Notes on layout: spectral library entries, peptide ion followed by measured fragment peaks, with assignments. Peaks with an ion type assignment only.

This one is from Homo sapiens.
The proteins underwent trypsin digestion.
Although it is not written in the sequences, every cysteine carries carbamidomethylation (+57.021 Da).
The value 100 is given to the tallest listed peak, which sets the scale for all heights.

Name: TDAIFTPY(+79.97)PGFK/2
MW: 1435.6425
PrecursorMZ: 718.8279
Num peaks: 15
288.119 50 b3
373.206 6 a4
398.110 6 int(Y(+79.97)PG)
401.205 25 b4
448.258 17 y4
509.729 8 y8-18^2+
548.270 6 b5
566.263 7 y9-18^2+
631.309 8 b6-18
649.322 24 b6
788.337 97 y6
889.383 89 y7
1036.454 100 y8
1149.554 9 y9
1220.580 7 y10
Confidence: 99%